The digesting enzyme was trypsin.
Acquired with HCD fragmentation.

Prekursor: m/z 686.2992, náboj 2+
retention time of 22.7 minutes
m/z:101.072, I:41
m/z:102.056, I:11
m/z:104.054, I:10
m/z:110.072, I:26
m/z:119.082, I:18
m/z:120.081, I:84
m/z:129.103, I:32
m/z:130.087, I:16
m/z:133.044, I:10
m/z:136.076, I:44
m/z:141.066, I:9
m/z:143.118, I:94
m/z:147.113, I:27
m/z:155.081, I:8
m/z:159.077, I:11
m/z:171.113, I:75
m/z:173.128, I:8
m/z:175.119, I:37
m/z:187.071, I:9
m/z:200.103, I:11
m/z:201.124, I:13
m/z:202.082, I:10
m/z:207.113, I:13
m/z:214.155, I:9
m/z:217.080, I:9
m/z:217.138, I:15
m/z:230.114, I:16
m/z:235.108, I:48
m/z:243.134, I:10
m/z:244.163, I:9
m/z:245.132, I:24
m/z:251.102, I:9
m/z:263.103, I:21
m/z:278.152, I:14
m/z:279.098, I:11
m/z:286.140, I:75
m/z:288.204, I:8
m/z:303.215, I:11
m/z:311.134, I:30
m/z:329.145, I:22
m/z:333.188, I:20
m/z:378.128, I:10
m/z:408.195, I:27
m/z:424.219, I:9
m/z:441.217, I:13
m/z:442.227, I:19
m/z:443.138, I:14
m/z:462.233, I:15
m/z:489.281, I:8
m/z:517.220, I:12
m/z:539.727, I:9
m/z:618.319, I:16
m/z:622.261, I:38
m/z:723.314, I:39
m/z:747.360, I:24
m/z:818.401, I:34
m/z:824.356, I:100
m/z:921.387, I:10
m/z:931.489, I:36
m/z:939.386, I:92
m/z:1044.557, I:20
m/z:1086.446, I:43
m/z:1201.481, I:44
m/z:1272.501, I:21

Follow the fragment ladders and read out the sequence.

The neutral mass is 1370.584 Da for the 2+ precursor at m/z 686.2992.

In the y series, reading runs from the C-terminus and begins at water plus a proton (19.018):
y1 175.119: +156.101 = R
y3 333.188: +158.069 = a gap (could be A + S, or G + T, in either order)
y4 462.233: +129.045 = E
y5 622.261: +160.028 = C(+57.02)
y6 723.314: +101.053 = T
y7 824.356: +101.042 = T
y8 939.386: +115.030 = D
y9 1086.446: +147.060 = F
y10 1201.481: +115.035 = D
Gap from the last y ion to MH+: 170.11 = a gap (could be A + V, or G + L/I, in either order)

b-ion ladder, read starting at the N-terminus, from a single proton (1.007):
b2 171.113: +170.106 = a gap (could be A + V, or G + L/I, in either order)
b3 286.140: +115.027 = D

These steps get as far as [170.106]DFDTTC(cam)E[158.069]R, leaving the gaps open.

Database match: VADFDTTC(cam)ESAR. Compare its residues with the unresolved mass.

VA accounts for the 170.106 gap (calc. 170.106).
SA accounts for the 158.069 gap (calc. 158.069).
Peptide mass: 1370.577 Da (calculated).

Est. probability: 99%
Fragment matches:
175.119	y1
333.188	y3
462.233	y4
622.261	y5
723.314	y6
824.356	y7
939.386	y8
1086.446	y9
1201.481	y10
171.113	b2
286.140	b3
143.118	a2
141.066	int SA-H2O
159.077	int SA
187.071	int AD
217.080	int DT
235.108	int DF-CO
263.103	int DF
378.128	int DFD
102.056	imm E
120.081	imm F
133.044	imm C(cam)
Probable co-eluting peptide: EAQLLAEEADRK [z=2] - y1 147.113, y2 303.215, b3 329.145, b4 442.227, y4 489.281, y5 618.319, y6 747.360, y7 818.401, y8 931.489